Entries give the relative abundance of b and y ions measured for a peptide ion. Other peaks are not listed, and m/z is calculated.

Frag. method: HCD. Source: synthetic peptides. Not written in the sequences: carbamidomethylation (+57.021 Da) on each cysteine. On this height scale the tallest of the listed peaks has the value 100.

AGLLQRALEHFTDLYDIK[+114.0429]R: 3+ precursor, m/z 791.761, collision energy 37
175.119 : 23 [y1] / 242.150 : 15 [b3] / 355.234 : 7 [b4] / 417.257 : 7 [y2] / 530.341 : 33 [y3] / 545.312 : 32 [b10^2] / 618.846 : 7 [b11^2] / 639.394 : 6 [b6] /
645.368 : 16 [y4] / 669.370 : 4 [b12^2] / 710.431 : 6 [b7] / 726.883 : 19 [b13^2] / 808.431 : 37 [y5] / 823.515 : 18 [b8] / 921.515 : 38 [y6] / 952.557 : 100 [b9] /
1036.542 : 23 [y7] / 1089.616 : 18 [b10] / 1137.590 : 46 [y8] / 1284.658 : 24 [y9]

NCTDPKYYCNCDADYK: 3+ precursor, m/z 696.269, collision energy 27
147.113 : 4 [y1] / 275.081 : 35 [b2] / 310.176 : 25 [y2] / 376.129 : 3 [b3] / 386.153 : 2 [y6^2] / 425.203 : 3 [y3] / 443.174 : 1 [y7^2] / 491.155 : 9 [b4] /
496.240 : 6 [y4] / 523.189 : 4 [y8^2] / 604.721 : 2 [y9^2] / 611.267 : 7 [y5] / 686.253 : 1 [y10^2] / 750.300 : 3 [y11^2] / 771.298 : 8 [y6] / 798.827 : 100 [y12^2] /
856.340 : 16 [y13^2] / 879.367 : 2 [b7] / 885.341 : 12 [y7] / 889.316 : 2 [b14^2] / 906.864 : 48 [y14^2] / 986.879 : 5 [y15^2] / 1042.430 : 2 [b8] / 1045.371 : 8 [y8] /
1208.435 : 5 [y9] / 1371.498 : 5 [y10]

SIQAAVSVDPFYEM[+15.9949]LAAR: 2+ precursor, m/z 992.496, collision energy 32
175.119 : 14 [y1] / 201.123 : 25 [b2] / 246.156 : 9 [y2] / 317.193 : 9 [y3] / 329.182 : 75 [b3] / 400.219 : 67 [b4] / 430.277 : 7 [y4] / 471.256 : 59 [b5] /
557.273 : 6 [y9^2] / 570.325 : 16 [b6] / 577.313 : 9 [y5] / 657.357 : 6 [b7] / 706.355 : 9 [y6] / 869.419 : 6 [y7] / 1016.487 : 4 [y8] / 1113.540 : 100 [y9] /
1228.567 : 41 [y10] / 1327.635 : 14 [y11] / 1414.667 : 48 [y12] / 1513.736 : 19 [y13] / 1584.773 : 9 [y14] / 1655.810 : 6 [y15]

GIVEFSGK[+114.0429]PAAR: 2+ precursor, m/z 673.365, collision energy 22
171.113 : 14 [b2] / 175.119 : 9 [y1] / 246.156 : 4 [y2] / 270.181 : 33 [b3] / 399.224 : 32 [b4] / 414.246 : 92 [y4] / 474.257 : 17 [y8^2] / 538.778 : 31 [y9^2] /
546.292 : 22 [b5] / 588.312 : 81 [y10^2] / 633.324 : 17 [b6] / 644.854 : 7 [y11^2] / 656.384 : 15 [y5] / 690.346 : 6 [b7] / 713.405 : 62 [y6] / 800.437 : 100 [y7] /
932.484 : 54 [b8] / 947.506 : 83 [y8] / 1029.536 : 2 [b9] / 1076.548 : 58 [y9] / 1100.573 : 4 [b10] / 1171.611 : 9 [b11] / 1175.617 : 11 [y10]

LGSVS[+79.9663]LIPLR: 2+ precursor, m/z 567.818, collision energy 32
171.113 : 18 [b2] / 175.119 : 32 [y1] / 258.145 : 21 [b3] / 385.256 : 100 [y3] / 498.340 : 33 [y4] / 611.424 : 19 [y5] / 778.422 : 27 [y6] / 1021.544 : 14 [y9]

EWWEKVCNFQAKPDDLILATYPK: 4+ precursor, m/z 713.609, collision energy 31
147.113 : 15 [y1] / 244.166 : 100 [y2] / 316.129 : 21 [b2] / 346.703 : 6 [y6^2] / 407.229 : 17 [y3] / 502.208 : 2 [b3] / 508.277 : 29 [y4] / 579.314 : 66 [y5] /
623.340 : 5 [y11^2] / 665.340 : 3 [y17^3] / 692.398 : 90 [y6] / 741.061 : 5 [y19^3] / 784.075 : 5 [y20^3] / 786.935 : 3 [y14^2] / 805.482 : 13 [y7] / 846.102 : 10 [y21^3] /
858.414 : 8 [b6] / 917.491 : 4 [y16^2] / 967.431 : 6 [b15^2] / 997.506 : 8 [y17^2] / 1023.973 : 3 [b16^2] / 1033.593 : 2 [y9] / 1047.040 : 5 [y18^2] / 1111.088 : 3 [y19^2] /
1132.488 : 3 [b8] / 1245.672 : 17 [y11] / 1279.556 : 2 [b9]